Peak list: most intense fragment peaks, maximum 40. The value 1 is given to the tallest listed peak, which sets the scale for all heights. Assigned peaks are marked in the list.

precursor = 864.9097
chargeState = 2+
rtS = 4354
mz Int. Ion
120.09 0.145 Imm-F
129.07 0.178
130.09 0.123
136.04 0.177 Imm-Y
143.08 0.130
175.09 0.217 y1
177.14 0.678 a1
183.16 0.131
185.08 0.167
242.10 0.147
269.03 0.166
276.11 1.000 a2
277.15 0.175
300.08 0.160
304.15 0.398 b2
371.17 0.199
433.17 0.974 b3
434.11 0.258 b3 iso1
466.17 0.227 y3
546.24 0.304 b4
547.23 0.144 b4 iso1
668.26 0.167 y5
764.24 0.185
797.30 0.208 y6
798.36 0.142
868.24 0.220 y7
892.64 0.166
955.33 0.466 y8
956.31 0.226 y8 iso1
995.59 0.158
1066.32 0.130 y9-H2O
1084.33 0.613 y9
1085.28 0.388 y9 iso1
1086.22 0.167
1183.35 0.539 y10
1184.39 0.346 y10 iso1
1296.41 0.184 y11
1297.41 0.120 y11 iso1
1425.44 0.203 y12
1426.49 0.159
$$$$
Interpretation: [Carbamidomethyl]-FVEIVESAESDYQR (0.65); something unlisted (0.35)

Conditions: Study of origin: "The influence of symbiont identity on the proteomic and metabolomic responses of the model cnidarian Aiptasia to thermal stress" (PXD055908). The sample comes from Exaiptasia diaphana. Experimental condition: material: host tissue fraction (symbionts removed). Cleavage enzyme: trypsin. Instrument used: Orbitrap Fusion Lumos. Fragmentation used: HCD. MS2 resolution: low (0.5 m/z tolerance).